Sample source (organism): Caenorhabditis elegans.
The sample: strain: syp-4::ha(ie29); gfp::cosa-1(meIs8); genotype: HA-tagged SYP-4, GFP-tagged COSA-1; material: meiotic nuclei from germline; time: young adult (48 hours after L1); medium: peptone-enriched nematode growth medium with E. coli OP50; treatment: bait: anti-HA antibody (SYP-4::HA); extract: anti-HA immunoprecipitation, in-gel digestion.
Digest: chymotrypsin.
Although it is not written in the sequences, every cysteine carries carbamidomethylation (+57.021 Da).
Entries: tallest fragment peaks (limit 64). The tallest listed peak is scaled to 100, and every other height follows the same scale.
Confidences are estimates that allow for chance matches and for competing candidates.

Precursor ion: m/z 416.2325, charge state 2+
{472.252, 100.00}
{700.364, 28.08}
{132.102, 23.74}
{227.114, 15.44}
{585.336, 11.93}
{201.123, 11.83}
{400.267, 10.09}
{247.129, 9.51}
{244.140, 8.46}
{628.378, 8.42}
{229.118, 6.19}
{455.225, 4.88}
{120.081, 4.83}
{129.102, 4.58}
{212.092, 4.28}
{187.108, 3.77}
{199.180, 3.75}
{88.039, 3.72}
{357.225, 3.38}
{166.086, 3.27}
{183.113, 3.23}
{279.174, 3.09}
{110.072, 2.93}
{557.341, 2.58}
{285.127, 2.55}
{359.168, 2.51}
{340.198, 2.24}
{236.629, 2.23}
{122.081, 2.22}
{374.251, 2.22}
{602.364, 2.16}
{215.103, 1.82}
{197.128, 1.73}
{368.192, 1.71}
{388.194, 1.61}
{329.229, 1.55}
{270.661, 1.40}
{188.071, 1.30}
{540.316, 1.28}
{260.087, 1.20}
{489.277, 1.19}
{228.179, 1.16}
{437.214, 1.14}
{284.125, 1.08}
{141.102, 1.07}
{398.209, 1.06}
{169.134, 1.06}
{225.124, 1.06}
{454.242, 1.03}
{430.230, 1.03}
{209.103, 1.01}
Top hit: SRLDIDL, 99%
Molecular formula: C35H62N10O13; Calculated monoisotopic mass: 830.4498 Da; Error: +0.8 ppm; Explained intensity: 70%; Backbone bonds with an ion: 5 of 6; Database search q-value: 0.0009; Precursor neutral mass: 830.450 Da; Peptide ends: one end was not made by the enzyme
Marked peaks:
88.039,immonium D
132.102,y1
227.114,b2-NH3
229.118,y2-H2O
236.629,b4++
244.140,b2
247.129,y2
329.229,a3
340.198,b3-NH3
357.225,b3
454.242,b4-H2O
455.225,b4-NH3
472.252,b4
557.341,a5
585.336,b5
700.364,b6